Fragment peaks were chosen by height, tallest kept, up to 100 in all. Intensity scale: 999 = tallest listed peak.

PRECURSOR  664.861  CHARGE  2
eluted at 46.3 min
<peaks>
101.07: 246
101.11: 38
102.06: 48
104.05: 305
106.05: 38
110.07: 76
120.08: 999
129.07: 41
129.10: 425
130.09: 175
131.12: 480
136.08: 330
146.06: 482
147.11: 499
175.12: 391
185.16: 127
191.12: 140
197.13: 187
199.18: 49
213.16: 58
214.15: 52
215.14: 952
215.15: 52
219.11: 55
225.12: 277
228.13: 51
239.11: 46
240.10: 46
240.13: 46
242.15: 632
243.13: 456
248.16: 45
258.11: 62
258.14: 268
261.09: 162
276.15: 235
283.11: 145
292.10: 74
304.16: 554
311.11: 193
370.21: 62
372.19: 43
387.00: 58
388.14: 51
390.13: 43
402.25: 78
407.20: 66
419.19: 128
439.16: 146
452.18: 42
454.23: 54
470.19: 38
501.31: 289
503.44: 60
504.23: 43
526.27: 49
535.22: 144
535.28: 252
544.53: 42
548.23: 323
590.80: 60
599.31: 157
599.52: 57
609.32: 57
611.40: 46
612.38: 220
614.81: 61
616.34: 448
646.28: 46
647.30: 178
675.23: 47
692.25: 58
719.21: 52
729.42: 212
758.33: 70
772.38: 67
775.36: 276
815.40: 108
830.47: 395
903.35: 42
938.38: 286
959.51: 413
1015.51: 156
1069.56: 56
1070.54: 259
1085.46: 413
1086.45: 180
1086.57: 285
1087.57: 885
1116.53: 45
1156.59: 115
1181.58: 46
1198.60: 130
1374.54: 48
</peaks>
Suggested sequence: LQQETLDVQVR
Probability correct: 0.99
Modifications: none
Molecular formula: C56H97N17O20
Backbone bonds with an ion: 8 of 10
Source protein: Advillin (Avil, O88398)
Protein positions: 607-617
Observed mass: 1327.707 Da
Residues the ladder does not order: L1-Q2, Q9-V10
Assigned peaks:
1087.57	y9
242.15	b2
616.34	y5
959.51	y8
830.47	y7
175.12	y1
501.31	y4
225.12	b2-NH3
1070.54	y9-NH3
535.28	y9-H2O++
101.07	immonium Q
729.42	y6
599.31	y5-NH3
1198.60	y10-NH3
402.25	y3
370.21	b3
1069.56	y9-H2O
214.15	a2
102.06	immonium E

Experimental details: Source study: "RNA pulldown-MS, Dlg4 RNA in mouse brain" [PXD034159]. Source species: Mus musculus. Experimental condition: material: brain lysate; extract: RNA pulldown eluate (biotin elution). Proteolysis: trypsin. Source instrument: Q Exactive HF.